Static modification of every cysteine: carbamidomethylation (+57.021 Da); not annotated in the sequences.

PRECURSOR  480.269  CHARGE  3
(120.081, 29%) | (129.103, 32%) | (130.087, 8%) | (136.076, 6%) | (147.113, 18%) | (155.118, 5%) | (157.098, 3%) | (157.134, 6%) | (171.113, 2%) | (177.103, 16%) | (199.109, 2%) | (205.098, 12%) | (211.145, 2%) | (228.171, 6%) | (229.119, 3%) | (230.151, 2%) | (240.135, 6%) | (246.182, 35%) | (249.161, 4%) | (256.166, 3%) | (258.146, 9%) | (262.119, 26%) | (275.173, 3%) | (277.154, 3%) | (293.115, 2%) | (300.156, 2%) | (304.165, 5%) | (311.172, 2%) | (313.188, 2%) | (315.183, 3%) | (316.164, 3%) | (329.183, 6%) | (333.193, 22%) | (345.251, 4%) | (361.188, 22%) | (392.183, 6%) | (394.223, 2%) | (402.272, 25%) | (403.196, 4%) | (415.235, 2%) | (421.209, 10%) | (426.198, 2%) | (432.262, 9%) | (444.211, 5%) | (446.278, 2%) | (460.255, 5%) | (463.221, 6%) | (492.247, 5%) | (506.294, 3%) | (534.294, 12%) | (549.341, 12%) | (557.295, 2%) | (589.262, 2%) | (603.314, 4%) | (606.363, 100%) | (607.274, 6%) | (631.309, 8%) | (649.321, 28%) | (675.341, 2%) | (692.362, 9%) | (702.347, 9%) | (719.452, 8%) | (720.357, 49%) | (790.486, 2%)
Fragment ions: imm(F) at 120.081, y1-H2O at 129.103, y1-NH3 at 130.087, imm(Y) at 136.076, y1 at 147.113, int. GV at 157.098, int. IG at 171.113, int. GF-CO at 177.103, int. GF at 205.098, y2-H2O at 228.171, int. LD at 229.119, a2 at 230.151, b2-H2O at 240.135, y2 at 246.182, int. YL-CO at 249.161, int. GVV at 256.166, b2 at 258.146, int. GFG at 262.119, y5²⁺ at 275.173, int. YL at 277.154, int. EY at 293.115, int. LDA at 300.156, int. FGV at 304.165, y3 at 345.251, int. GFGV at 361.188, int. YLD at 392.183, y4 at 402.272, b3-H2O at 403.196, b3 at 421.209, int. YLDA at 463.221, b4 at 534.294, y5 at 549.341, y6 at 606.363, b5-H2O at 631.309, b5 at 649.321, a6 at 692.362, b6-H2O at 702.347, y7 at 719.452, b6 at 720.357, y8 at 790.486
Potential peptides:
- KEYLDAIGFGVVK (confident)
Mods: none
Elemental formula: C68H107N15O19
Backbone bonds with an ion: 11 of 12
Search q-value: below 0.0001
Organism: Gibberella zeae
Order not fixed by the main ion series: K1-E2

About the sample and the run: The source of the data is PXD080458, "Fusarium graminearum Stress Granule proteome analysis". Source species: Fusarium graminearum. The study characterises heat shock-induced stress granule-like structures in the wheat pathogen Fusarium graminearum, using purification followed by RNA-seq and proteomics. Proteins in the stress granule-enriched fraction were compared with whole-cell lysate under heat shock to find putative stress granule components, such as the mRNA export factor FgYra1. Experimental condition: extract: stress granule-enriched fraction. Proteolysis: trypsin. Tandem mass spectra were obtained on Q Exactive.